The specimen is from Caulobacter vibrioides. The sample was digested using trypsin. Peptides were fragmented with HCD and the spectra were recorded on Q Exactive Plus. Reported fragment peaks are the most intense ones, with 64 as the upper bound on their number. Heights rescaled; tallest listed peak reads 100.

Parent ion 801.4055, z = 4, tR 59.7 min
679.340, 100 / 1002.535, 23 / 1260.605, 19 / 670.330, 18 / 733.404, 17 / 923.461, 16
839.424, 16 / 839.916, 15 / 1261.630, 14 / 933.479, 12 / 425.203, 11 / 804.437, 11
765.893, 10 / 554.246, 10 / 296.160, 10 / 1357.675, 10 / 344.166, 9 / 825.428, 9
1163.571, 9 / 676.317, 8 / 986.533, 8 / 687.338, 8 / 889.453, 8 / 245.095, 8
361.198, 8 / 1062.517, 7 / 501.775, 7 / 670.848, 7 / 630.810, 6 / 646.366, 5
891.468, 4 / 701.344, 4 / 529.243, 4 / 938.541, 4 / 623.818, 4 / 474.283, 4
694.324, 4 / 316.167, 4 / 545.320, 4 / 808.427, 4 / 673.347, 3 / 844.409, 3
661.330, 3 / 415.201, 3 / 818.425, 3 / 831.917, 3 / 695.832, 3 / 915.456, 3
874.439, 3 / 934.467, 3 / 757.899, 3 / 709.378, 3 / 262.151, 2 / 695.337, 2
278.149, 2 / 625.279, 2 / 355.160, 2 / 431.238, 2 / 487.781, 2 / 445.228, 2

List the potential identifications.
RKGM(ox)DTLALPM(ox)VANFPAPPTEEASTAIWR
ID confidence: very strong

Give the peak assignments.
[(245.095, "int(PM(ox))"), (278.149, "int(PPT-H2O)"), (296.160, "int(PPT)"), (316.167, "int(FPA)"), (344.166, "y2-NH3"), (361.198, "y2"), (415.201, "int(PM(ox)VA)"), (425.203, "int(PPTE)"), (445.228, "b8²⁺"), (474.283, "y3"), (501.775, "b9²⁺"), (529.243, "int(PM(ox)VAN)"), (545.320, "y4"), (554.246, "int(PPTEE)"), (623.818, "b11²⁺"), (625.279, "int(PPTEEA)"), (630.810, "y11²⁺"), (646.366, "y5"), (670.330, "y12-H2O²⁺"), (673.347, "b12²⁺"), (679.340, "y12²⁺"), (733.404, "y6"), (765.893, "b14²⁺"), (804.437, "y7"), (818.425, "b7"), (839.424, "b15²⁺"), (889.453, "b8"), (915.456, "y8-H2O"), (923.461, "b17²⁺"), (933.479, "y8"), (938.541, "b9-CH4SO"), (1002.535, "b9"), (1062.517, "y9"), (1163.571, "y10"), (1260.605, "y11"), (1357.675, "y12")]

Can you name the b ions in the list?
b7, b8, b9, b11, b12, b14, b15 and b17.

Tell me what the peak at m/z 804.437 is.
The annotation at m/z 804.437 is y7, which stands for the last 7 residues (ASTAIWR), charge 1+.

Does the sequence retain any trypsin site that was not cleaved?
Number missed: 2, directly after R1 and K2.